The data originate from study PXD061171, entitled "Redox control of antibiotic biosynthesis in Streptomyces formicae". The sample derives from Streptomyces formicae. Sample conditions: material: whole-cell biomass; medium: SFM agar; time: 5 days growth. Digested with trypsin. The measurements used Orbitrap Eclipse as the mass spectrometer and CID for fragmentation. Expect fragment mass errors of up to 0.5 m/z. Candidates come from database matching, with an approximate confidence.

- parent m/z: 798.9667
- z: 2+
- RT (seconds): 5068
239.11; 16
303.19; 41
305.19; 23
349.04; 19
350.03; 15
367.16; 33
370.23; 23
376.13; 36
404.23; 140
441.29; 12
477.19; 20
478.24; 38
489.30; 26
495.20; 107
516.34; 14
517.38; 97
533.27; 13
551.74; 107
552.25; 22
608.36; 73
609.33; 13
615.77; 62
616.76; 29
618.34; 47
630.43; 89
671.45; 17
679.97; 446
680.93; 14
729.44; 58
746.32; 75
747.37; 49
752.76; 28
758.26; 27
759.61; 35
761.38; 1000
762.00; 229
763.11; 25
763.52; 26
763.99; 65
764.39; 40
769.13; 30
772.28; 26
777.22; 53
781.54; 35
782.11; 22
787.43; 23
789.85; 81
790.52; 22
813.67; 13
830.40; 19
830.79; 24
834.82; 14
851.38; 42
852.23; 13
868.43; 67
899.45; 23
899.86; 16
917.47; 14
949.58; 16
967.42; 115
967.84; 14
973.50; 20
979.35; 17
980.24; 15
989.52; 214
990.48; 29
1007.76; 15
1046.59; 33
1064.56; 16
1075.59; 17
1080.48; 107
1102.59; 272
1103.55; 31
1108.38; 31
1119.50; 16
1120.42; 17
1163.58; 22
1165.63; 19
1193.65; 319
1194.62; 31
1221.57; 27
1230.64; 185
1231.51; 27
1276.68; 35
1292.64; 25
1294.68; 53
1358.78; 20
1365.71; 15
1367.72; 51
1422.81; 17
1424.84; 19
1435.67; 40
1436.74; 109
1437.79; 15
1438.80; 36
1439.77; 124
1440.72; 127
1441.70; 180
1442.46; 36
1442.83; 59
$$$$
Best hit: [TMTpro]-VLIVTSFTEQR
Reliability: secure
Modifications: a TMTpro tag on the N-terminus; Chemical formula: C66[13C]7H122N16[15N]2O21; Theoretical neutral mass: 1595.9207 Da; Mass error: -1.2 ppm; Bond coverage: 7 of 10; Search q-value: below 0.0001; Protein: Putative two-component system response regulator (KY5_1705c, A0A291Q5G2); Location: 88-98; Measured neutral mass: 1595.919 Da; Order not shown by the fragments: T5-F7, T8-E9
Ion assignments: 303.19 is y2; 404.23 is b1; 489.30 is a2; 517.38 is b2; 533.27 is y4; 630.43 is b3; 729.44 is b4; 789.85 is p-18^2; 851.38 is y7-17; 852.23 is y7-17 13C; 868.43 is y7; 967.42 is y8; 1046.59 is b7-18; 1080.48 is y9; 1193.65 is y10; 1194.62 is y10 13C; 1276.68 is b9-18; 1294.68 is b9; 1422.81 is b10